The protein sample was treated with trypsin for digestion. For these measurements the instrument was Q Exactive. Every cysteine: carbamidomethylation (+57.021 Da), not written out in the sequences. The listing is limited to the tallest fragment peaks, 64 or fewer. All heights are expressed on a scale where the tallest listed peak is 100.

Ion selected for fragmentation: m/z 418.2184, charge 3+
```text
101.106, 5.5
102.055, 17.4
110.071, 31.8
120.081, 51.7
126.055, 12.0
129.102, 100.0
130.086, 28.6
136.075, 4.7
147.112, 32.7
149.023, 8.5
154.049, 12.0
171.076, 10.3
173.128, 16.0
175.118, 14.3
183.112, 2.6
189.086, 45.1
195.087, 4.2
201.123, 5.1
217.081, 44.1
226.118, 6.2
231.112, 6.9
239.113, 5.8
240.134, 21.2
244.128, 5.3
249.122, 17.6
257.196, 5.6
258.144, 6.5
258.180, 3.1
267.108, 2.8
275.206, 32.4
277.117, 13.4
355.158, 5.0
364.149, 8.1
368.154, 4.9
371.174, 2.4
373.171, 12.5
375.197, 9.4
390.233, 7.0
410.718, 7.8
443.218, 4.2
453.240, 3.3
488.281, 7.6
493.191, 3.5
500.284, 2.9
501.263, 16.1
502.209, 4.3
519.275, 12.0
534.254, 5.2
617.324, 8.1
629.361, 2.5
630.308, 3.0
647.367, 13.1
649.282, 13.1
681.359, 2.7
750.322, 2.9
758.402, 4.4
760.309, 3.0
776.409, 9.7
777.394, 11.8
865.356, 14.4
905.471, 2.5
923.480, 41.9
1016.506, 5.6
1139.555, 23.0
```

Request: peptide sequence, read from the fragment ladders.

Precursor (3+) at m/z 418.2184: neutral mass 1251.633 Da.

y ions, from the C-terminus, starting at water plus a proton (19.018):
y1 147.112: +128.094 = K
y2 275.206: +128.094 = K
y3 390.233: +115.027 = D
y4 519.275: +129.042 = E
y5 647.367: +128.092 = K
y6 776.409: +129.042 = E
y7 923.480: +147.071 = F
y9 1139.555: +216.075 = a gap that could be D + T, or E + S
MH+ exceeds the last y ion by 113.09, corresponding to L/I

The steps fix L<216.075>FEKEDKK, where a mass stands for residues that they leave open. Read L as L or I.

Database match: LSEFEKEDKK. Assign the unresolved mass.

216.075 Da is SE, whose residues add up to 216.075.
Calculated mass 1251.635 Da; observed 1251.633 Da.

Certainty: high, 99%
Marked peaks:
m/z 129.102: y1-H2O
m/z 120.081: imm F
m/z 923.480: y7
m/z 147.112: y1
m/z 275.206: y2
m/z 130.086: y1-NH3
m/z 1139.555: y9
m/z 102.055: imm E
m/z 501.263: y4-H2O
m/z 173.128: a2
m/z 647.367: y5
m/z 373.171: int. KED
m/z 519.275: y4
m/z 776.409: y6
m/z 364.149: int. SEF
m/z 390.233: y3
m/z 257.196: y2-H2O
m/z 101.106: imm K
m/z 534.254: int. EFEK
m/z 201.123: b2
m/z 355.158: int. KED-H2O
m/z 758.402: y6-H2O
m/z 502.209: int. EKED
m/z 493.191: int. SEFE
m/z 453.240: y7-H2O²⁺
m/z 258.180: y2-NH3
m/z 183.112: b2-H2O
m/z 905.471: y7-H2O
m/z 629.361: y5-H2O
Probable co-eluting peptide: THEMHEIAER (3+), giving y1 175.118, b2 239.113, b3 368.154, y3 375.197, y4 488.281, y5 617.324